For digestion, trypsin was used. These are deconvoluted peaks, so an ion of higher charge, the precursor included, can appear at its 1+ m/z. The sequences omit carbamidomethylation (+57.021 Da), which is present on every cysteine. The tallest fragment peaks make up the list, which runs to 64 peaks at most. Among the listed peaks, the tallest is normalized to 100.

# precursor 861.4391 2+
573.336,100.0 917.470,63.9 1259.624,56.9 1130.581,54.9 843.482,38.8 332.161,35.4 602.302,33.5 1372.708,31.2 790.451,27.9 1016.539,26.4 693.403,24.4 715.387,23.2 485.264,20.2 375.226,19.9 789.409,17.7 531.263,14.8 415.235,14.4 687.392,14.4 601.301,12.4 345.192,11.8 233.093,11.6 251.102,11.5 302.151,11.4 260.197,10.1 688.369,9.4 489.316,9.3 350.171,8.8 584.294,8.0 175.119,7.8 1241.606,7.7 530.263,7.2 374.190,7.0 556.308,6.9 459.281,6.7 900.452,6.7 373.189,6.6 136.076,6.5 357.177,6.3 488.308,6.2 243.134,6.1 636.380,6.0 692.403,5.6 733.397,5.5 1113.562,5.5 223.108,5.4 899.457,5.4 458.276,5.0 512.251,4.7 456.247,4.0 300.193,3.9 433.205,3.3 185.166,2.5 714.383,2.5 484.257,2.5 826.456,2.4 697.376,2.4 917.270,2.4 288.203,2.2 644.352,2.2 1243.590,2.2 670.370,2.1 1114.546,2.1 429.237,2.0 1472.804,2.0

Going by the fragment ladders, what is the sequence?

The neutral mass of the precursor (m/z 861.4391, 2+) is 1720.864 Da.

The y-ion series, read from the C-terminus, with a start of 19.018 (water plus a proton):
y1 175.119: +156.101 = R
y2 288.203: +113.084 = L/I
y 573.336: +285.133 = a gap consistent with E + R, or V + W
y 688.369: +115.033 = D
y 789.409: +101.040 = T
y 917.470: +128.061 = Q
y 1016.539: +99.069 = V
y 1130.581: +114.042 = N
y 1259.624: +129.043 = E
y 1372.708: +113.084 = L/I
Remainder from the last y ion to MH+: 349.16 = an unread stretch

With a proton (1.007) as the starting point, the b ladder from the N-terminus reads:
b2 251.102: +250.095 = a gap consistent with S + Y
b3 350.171: +99.069 = V

So far the sequence reads <250.095>VLENVQTD<285.133>LR, with masses in place of the unread parts. Mass does not tell L from I, so L stands for either.

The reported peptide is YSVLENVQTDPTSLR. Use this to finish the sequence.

250.095 Da is YS, whose residues add up to 250.095.
285.133 Da is PTS, whose residues add up to 285.132.
Whole peptide: calculated 1720.863 Da, measured 1720.864.

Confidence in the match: 0.99
Labelled peaks: 136.08 -> Imm-Y, 175.12 -> y1, 223.11 -> a2, 233.09 -> b2-H2O, 243.13 -> int LE, 251.10 -> b2, 288.20 -> y2, 300.19 -> int SVL, 332.16 -> b3-H2O, 350.17 -> b3, 357.18 -> int LEN, 429.24 -> int SVLE, 456.25 -> int VLEN, 458.28 -> y4-H2O, 556.31 -> y5-NH3, 573.34 -> y5, 688.37 -> y6, 789.41 -> y7, 899.46 -> y8-H2O, 917.47 -> y8, 1016.54 -> y9, 1113.56 -> y10-NH3, 1130.58 -> y10, 1241.61 -> y11-H2O, 1259.62 -> y11, 1372.71 -> y12